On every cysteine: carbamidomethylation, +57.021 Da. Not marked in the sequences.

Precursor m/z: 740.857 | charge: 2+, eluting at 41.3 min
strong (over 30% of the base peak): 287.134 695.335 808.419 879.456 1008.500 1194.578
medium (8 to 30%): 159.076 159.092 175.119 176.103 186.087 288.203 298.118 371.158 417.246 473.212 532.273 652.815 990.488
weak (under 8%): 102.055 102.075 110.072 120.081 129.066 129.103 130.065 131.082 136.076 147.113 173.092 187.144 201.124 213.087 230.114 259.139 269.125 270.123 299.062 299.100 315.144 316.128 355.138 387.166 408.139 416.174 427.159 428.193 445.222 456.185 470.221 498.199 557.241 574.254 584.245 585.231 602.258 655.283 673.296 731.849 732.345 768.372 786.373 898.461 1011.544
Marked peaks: y1 (175.119), y2 (288.203), y3 (417.246), y4 (532.273), y5 (695.335), y6 (808.419), y7 (879.456), y8 (1008.500), y9 (1194.578), b2 (159.076), b3 (287.134), b4 (473.212), b5 (602.258), b6 (673.296), b7 (786.373), y8-H2O (990.488), y10-H2O 2+ (652.815), b3-H2O (269.125), b4-NH3 (456.185), b5-H2O (584.245), b5-NH3 (585.231), b6-H2O (655.283), b7-H2O (768.372), a2 (131.082), a3 (259.139), a4 (445.222), parent-H2O 2+ (731.849), parent-NH3 2+ (732.345), internal-GQ (186.087), internal-WE-H2O (298.118), internal-QW (315.144), internal-WE (316.128), internal-WEA (387.166), internal-YDE (408.139), imm(E) (102.055), imm(Y) (136.076), imm(W) (159.092)
Call: TGQWEALYDEIR
ID confidence: 0.99
Modified residues: none | Elemental formula: C66H97N17O22 | Calculated monoisotopic mass: 1479.6994 Da | Intensity explained: 86% | Protein: Deoxyribose-phosphate aldolase (DERA, Q9Y315) | Location: 165-176 | Organism: Homo sapiens | Measured neutral mass: 1479.699 Da | Residues whose order the peaks leave open: T1-G2

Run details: Species of origin: Homo sapiens. Recorded for this sample: run type: fraction series; strain: Hep3B; material: cells; health: hepatocellular carcinoma; method: Q Exactive, data-dependent LC-MS/MS; fraction: fraction 2. How were the ions fragmented? By HCD.